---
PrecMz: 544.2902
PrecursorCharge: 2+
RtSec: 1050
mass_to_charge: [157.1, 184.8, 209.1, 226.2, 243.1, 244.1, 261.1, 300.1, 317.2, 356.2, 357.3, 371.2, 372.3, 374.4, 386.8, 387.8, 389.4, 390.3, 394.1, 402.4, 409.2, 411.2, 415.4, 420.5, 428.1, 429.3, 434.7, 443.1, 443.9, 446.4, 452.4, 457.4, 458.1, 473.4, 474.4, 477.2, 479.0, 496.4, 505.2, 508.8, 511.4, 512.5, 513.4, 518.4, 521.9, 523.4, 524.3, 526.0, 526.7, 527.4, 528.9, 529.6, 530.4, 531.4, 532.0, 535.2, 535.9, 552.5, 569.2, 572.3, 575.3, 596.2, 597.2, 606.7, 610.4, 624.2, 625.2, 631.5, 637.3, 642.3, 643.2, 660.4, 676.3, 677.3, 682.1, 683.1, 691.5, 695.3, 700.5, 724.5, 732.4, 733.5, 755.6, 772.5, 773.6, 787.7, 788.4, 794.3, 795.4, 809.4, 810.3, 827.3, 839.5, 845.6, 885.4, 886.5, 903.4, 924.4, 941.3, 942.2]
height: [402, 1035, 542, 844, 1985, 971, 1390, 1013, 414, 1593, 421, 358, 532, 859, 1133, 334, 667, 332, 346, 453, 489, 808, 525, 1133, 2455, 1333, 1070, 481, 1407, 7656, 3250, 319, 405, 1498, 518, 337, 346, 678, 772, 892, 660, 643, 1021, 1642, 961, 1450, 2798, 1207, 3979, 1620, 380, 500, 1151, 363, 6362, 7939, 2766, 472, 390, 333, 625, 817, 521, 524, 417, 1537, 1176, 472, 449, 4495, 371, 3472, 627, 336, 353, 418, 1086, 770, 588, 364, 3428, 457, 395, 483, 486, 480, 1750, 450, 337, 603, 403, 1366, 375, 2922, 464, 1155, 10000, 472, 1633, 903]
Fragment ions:
261.1,y2 +NK
389.4,y3 +Q
446.4,y4 +G
660.4,y6 +LT
788.4,y7 +Q
903.4,y8 +D
452.4,y8²⁺
508.8,y9²⁺ +I
300.1,b3 +AID
428.1,b4 +Q
642.3,b6 +LT
827.3,b8 +GQ
941.3,b9 +N
243.1,y2-H2O
371.2,y3-H2O
885.4,y8-H2O
886.5,y8-NH3
411.2,b4-NH3
523.4,b5-H2O
524.3,b5-NH3
624.2,b6-H2O
809.4,b8-H2O
924.4,b9-NH3
157.1,a2
535.2,precursor-H2O²⁺
942.2,b9 M+1
Best hit: AIDQLTGQNK
How sure: 99%
Close rivals: none close
Elemental formula: C45H78N14O17 | Share of listed intensity explained: 48% | Measured neutral mass: 1086.566 Da | Order not fixed by the main ion series: L5-T6

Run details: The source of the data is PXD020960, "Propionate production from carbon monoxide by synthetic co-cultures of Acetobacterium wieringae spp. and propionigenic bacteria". Species listed for the study: Acetobacterium wieringae and Anaerotignum neopropionicum DSM 3847. Protein digestion was performed with trypsin. The measurements used LTQ Orbitrap as the mass spectrometer and CID for fragmentation. The fragment scans are low resolution (about ±0.5 m/z).